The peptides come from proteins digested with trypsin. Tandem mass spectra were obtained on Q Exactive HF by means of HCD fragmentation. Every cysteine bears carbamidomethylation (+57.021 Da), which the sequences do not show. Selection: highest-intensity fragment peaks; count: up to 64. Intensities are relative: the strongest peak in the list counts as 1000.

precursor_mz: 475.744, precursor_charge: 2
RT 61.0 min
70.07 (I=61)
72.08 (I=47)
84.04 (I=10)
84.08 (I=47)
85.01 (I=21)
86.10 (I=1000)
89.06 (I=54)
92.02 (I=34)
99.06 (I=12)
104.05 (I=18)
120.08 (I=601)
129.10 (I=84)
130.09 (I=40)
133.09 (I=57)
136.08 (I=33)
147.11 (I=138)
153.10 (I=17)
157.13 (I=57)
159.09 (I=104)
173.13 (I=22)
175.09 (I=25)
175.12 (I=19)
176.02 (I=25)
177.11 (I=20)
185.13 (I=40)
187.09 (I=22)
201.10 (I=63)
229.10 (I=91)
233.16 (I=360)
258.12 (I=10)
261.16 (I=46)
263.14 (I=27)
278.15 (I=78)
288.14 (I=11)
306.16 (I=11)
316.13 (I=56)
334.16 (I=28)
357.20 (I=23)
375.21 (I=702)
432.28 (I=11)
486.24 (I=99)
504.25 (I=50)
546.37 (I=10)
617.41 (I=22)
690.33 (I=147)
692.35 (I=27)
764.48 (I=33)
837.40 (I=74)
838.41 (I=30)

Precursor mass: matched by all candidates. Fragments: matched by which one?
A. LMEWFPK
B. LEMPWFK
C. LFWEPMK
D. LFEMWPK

The answer is C. How many b and y ions match? 2 for A, 2 for B, 7 for C and 4 for D.

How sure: 0.99
Peak assignments: 147.11 y1; 278.15 y2; 375.21 y3; 504.25 y4; 690.33 y5; 837.40 y6; 261.16 b2; 129.10 y1-H2O; 130.09 y1-NH3; 486.24 y4-H2O; 233.16 a2; 201.10 internal-PM-CO; 229.10 internal-PM; 288.14 internal-WE-CO; 306.16 internal-FW-CO; 316.13 internal-WE; 334.16 internal-FW; 70.07 imm P; 84.04 imm E-H2O; 84.08 imm K-NH3; 86.10 imm L/I; 104.05 imm M; 120.08 imm F; 159.09 imm W